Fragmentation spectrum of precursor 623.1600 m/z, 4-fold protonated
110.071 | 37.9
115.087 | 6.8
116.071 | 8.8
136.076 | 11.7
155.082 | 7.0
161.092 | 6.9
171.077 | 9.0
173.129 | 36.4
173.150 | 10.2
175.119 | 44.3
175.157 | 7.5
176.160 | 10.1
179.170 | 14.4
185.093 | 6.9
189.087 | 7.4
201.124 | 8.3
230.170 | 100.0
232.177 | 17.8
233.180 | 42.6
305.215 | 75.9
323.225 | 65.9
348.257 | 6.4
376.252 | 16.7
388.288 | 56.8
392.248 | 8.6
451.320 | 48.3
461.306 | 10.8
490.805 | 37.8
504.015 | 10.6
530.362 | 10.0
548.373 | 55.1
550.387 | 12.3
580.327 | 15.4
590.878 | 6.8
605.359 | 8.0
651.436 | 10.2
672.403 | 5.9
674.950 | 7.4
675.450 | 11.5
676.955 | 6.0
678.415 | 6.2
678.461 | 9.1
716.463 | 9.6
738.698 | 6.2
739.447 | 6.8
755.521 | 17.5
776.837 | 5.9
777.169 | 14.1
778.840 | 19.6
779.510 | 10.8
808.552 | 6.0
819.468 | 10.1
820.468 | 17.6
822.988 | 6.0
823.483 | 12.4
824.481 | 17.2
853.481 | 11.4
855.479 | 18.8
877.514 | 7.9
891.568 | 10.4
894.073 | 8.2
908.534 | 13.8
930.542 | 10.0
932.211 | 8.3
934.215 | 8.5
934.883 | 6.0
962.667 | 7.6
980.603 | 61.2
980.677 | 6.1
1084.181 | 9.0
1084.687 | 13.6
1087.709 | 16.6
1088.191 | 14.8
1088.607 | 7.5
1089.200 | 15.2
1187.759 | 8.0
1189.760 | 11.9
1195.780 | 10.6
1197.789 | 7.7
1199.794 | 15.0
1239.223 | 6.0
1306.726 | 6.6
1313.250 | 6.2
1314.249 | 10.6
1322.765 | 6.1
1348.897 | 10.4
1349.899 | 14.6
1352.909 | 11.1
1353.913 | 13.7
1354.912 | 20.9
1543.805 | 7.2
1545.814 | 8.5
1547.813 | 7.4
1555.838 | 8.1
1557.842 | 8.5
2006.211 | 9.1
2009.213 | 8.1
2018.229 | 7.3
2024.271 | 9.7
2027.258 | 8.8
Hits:
#1 (+304.21)-AK(+304.21)GDPK(+304.21)K(+304.21)PK(+304.21)	99%
Modified residues: a TMTpro tag on the N-terminus, a TMTpro tag on K2, a TMTpro tag on K6, a TMTpro tag on K7 and a TMTpro tag on K9
Chemical formula: C83[13C]35H202N18[15N]10O27
Theoretical neutral mass: 2488.6172 Da
Bond coverage: 6 of 8
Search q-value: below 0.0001
Protein: High mobility group protein B3 (HMGB3, O15347)
Protein's organism: Homo sapiens
Identified fragments: cleaved tag (305.215) | a1 (348.257) | b1 (376.252) | y1 (451.320) | b4++ (490.805) | y5+++ (504.015) | y2-H2O (530.362) | y2 (548.373) | y5++ (755.521) | b2 (808.552) | y3-H2O (962.667) | b4 (980.603) | y3 (980.677)

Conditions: Taxon: Homo sapiens. Sample conditions: strain: LNCaP; material: nuclear lysate. Protease used: trypsin. MS instrument: Orbitrap Exploris 480 | fragmentation: HCD.